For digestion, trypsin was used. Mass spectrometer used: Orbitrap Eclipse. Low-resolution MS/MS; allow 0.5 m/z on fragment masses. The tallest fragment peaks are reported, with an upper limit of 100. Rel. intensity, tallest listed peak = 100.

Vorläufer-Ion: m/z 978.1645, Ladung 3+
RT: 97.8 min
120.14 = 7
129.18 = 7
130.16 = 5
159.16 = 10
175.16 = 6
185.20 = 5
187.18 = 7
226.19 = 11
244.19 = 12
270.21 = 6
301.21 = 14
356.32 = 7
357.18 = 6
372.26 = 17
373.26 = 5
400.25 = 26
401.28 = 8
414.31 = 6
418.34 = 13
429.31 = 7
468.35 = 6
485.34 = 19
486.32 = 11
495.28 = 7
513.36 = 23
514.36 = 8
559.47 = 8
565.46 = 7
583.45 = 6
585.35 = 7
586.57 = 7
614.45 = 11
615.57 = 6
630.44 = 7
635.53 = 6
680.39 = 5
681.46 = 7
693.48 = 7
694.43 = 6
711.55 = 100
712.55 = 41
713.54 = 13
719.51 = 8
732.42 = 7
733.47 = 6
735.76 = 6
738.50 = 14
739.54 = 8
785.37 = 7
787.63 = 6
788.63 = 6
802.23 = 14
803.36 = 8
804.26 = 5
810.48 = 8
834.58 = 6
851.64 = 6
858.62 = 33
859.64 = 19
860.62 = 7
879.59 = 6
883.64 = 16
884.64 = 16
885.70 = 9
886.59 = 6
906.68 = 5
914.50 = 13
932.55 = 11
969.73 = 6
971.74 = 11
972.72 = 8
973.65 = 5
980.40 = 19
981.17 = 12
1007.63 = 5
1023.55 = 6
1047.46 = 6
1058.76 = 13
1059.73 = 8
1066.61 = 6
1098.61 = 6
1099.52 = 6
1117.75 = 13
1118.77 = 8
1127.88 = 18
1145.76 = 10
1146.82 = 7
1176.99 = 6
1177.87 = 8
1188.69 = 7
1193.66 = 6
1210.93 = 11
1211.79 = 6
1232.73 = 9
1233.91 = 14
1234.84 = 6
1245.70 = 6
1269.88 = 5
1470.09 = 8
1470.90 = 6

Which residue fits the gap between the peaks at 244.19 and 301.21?
Spacing 57.02 -> glycine (G), residue mass 57.02.

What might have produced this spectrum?
GWGVIPQPATSVESSGM(+15.99)SSSLFPPVSALK
Confidence in the match: confident, 99%

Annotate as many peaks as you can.
120.14 is imm(F), 129.18 is y1-H2O, 159.16 is imm(W), 226.19 is b2-H2O, 244.19 is b2, 301.21 is b3, 356.32 is y7 2+, 372.26 is a4, 400.25 is b4, 418.34 is y4, 485.34 is a5, 513.36 is b5, 514.36 is b5 isotope, 614.45 is y6, 615.57 is y6 isotope, 693.48 is y7-H2O, 711.55 is y7, 712.55 is y7 isotope, 738.50 is b7, 739.54 is b7 isotope, 858.62 is y8, 859.64 is y8 isotope, 906.68 is b9, 971.74 is y9, 972.72 is y9 isotope, 1007.63 is b10, 1058.76 is y10, 1059.73 is y10 isotope, 1066.61 is a11, 1145.76 is y11, 1146.82 is y11 isotope, 1193.66 is b12, 1210.93 is y24 2+, 1232.73 is y12